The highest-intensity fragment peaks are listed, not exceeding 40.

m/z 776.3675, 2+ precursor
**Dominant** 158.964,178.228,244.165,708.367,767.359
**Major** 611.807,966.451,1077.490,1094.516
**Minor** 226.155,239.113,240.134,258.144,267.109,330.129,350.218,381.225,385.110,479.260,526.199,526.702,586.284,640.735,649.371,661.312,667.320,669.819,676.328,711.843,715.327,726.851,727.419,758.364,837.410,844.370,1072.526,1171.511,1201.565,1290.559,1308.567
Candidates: {"EAEKQEEPETHPK": "near certain, 99%"}
PTMs: none; Formula: C65H102N18O26; Calculated monoisotopic mass: 1550.7213 Da; Bonds covered: 9 of 12; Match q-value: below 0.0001; Protein: Msx2-interacting protein (Spen, Q62504); Position in protein: 1621-1633; Neutral mass: 1550.720 Da; Residues the ladder does not order: P8-T10, P12-K13
Annotated peaks: precursor-H2O++ at 767.36; y2 at 244.17; y6 at 708.37; y9 at 1094.52; y8 at 966.45; y10++ at 611.81; y9-NH3 at 1077.49; b11 at 1308.57; b11-H2O at 1290.56; b7 at 844.37; internal-EK-H2O at 240.13; y7 at 837.41; b5 at 586.28; y12++ at 711.84; y2-H2O at 226.16; b6 at 715.33; internal-EK at 258.14; y11++ at 676.33; internal-TH at 239.11; y3 at 381.23; y11-H2O++ at 667.32; b10 at 1171.51; b3 at 330.13

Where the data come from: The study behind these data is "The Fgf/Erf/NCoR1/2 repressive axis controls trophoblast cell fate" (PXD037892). organism=Mus musculus. Recorded for this sample: strain: TSGFP trophoblast stem cell line; material: trophoblast stem cells; genotype: Tbl1x-3xFlag overexpression; treatment: PD0325901; dose: 3 µM; extract: anti-FLAG co-immunoprecipitation of nuclear extract, on-bead digest; method: Orbitrap Fusion Lumos. The digesting enzyme was trypsin. Method used for fragmentation: HCD.